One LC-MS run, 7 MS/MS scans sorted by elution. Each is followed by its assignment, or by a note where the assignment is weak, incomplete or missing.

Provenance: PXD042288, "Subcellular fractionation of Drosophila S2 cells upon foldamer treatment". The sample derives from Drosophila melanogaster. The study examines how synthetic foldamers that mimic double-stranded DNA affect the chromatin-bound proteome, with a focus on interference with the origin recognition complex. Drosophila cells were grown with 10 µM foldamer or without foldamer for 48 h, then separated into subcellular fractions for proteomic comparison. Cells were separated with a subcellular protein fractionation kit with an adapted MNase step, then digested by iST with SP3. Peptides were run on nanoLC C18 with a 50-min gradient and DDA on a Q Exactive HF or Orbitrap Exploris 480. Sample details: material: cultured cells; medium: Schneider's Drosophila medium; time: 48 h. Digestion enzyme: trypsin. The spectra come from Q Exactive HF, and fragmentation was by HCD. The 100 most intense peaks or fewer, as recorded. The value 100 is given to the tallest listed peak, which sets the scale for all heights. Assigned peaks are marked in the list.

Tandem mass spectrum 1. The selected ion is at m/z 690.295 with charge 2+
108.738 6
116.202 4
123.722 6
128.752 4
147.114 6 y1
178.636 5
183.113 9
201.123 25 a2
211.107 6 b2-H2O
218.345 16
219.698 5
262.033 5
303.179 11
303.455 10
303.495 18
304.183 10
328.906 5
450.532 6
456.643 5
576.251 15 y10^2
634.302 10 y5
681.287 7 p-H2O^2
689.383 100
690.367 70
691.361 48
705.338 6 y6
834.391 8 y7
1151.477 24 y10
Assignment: EVSDDEADDEKK (prob. 90%)

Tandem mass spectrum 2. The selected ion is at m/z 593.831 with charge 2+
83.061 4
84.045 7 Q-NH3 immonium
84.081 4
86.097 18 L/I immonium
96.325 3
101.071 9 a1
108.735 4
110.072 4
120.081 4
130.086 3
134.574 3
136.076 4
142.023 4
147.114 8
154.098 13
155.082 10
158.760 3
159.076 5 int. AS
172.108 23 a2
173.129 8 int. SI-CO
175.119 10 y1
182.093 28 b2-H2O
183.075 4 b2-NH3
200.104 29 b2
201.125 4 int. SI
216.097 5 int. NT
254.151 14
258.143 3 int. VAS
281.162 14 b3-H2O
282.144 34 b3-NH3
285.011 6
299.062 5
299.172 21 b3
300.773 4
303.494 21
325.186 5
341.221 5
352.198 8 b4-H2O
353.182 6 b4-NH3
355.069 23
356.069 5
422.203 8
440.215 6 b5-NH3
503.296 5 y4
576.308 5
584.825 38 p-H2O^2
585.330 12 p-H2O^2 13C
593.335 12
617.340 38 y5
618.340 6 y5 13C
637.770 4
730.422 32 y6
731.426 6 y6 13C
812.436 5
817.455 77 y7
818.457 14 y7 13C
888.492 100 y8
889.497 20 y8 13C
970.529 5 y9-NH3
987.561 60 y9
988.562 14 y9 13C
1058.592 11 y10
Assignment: QAVASINTNIR (prob. 99%)

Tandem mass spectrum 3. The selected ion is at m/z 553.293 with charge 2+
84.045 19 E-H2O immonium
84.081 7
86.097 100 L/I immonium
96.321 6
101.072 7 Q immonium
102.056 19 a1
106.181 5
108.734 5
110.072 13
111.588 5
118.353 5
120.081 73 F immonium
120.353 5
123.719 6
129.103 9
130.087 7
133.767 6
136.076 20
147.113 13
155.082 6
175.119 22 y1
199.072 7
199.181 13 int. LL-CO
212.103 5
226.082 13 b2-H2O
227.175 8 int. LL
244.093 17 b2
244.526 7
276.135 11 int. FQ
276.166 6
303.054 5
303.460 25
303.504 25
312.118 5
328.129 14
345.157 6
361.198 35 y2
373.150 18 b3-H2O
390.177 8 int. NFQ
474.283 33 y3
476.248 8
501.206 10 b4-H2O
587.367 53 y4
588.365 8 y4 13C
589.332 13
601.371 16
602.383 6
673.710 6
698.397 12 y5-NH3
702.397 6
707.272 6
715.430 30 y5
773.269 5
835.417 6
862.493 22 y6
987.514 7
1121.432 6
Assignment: ENFQLLWR (prob. 99%)

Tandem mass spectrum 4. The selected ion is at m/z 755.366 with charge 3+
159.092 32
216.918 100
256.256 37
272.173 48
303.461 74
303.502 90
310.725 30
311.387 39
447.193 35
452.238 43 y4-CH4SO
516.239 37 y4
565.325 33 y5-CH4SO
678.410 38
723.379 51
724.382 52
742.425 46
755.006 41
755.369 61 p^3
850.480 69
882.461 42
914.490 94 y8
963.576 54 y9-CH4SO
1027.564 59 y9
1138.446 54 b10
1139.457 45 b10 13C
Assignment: FGVM(ox)ENQSNDVLTAIIHGM(ox)R (prob. 60%); alternatively anything else (prob. 40%)

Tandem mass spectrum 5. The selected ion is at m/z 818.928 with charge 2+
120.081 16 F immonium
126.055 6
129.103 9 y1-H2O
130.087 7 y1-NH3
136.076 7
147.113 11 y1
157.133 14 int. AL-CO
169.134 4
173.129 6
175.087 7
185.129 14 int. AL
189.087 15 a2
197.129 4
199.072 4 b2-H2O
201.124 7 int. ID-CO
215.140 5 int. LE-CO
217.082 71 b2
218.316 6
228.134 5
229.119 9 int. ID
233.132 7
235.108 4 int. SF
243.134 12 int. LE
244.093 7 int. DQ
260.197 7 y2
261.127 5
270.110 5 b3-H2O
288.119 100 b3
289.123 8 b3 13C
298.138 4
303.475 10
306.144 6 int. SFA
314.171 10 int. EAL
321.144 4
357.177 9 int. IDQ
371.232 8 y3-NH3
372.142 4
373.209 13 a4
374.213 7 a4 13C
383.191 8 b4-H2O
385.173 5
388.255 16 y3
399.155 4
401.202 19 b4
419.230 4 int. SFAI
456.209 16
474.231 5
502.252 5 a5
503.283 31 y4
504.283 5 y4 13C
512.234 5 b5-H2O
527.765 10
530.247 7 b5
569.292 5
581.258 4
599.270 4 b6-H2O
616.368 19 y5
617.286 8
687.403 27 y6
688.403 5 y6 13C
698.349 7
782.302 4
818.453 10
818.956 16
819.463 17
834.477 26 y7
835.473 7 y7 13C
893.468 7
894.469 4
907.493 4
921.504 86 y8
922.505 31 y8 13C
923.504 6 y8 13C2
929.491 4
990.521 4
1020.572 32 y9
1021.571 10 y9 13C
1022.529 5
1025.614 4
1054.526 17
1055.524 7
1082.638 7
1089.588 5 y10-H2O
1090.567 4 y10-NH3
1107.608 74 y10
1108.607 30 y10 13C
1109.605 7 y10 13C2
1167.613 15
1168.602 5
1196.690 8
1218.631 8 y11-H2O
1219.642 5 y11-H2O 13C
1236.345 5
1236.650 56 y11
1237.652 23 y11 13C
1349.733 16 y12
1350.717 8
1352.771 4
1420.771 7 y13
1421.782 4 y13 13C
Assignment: SEALESVSFAIDQLK (prob. 99%)

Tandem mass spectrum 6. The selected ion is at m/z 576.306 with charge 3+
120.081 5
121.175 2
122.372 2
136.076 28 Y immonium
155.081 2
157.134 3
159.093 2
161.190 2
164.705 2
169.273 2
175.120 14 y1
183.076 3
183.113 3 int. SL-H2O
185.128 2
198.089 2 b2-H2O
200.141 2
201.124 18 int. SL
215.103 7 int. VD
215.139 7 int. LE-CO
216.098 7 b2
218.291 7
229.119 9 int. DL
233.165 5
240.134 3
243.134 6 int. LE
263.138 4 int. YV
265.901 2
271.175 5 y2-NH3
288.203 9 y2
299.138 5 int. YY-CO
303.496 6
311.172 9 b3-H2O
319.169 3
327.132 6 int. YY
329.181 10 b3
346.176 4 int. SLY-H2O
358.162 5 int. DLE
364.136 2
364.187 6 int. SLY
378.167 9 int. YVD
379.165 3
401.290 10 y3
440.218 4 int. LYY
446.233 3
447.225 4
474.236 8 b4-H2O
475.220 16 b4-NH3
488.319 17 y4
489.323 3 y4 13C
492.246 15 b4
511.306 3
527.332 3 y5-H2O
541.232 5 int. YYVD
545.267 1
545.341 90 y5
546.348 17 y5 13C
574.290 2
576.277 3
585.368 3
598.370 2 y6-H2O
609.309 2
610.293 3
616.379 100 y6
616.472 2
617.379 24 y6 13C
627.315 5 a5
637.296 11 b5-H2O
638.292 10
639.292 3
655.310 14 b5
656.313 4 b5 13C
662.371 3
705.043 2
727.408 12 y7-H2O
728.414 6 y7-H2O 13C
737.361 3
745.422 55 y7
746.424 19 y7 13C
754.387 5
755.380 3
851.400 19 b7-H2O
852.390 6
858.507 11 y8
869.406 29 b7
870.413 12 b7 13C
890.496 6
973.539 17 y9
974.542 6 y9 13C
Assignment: QSLYYVDLEAGSLLR (prob. 99%)

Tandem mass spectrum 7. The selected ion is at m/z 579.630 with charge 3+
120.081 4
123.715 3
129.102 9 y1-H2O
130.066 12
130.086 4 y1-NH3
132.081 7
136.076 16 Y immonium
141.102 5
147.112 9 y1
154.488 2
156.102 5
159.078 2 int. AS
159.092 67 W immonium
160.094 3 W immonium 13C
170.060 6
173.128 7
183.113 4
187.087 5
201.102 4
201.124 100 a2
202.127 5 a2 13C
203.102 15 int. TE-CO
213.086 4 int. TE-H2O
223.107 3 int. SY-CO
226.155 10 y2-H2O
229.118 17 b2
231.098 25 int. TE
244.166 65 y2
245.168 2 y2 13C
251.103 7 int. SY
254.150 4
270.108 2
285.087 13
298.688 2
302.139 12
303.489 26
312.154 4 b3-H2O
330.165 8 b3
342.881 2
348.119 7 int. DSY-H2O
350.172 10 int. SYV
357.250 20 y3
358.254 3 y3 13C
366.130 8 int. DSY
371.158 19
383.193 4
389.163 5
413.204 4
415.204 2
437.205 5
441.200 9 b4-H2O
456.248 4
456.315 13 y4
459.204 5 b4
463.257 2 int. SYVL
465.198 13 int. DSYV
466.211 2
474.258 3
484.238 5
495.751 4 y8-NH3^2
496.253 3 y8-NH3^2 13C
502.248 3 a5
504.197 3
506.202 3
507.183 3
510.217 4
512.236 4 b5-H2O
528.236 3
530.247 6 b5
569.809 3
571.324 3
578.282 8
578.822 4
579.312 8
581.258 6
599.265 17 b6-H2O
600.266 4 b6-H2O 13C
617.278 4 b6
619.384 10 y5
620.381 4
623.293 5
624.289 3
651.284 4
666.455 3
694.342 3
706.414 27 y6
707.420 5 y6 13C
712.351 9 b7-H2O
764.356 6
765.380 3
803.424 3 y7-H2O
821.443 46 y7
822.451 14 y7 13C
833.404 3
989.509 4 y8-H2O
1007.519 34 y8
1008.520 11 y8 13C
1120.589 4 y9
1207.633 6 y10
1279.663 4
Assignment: DITEASIWDSYVLPK (prob. 99%)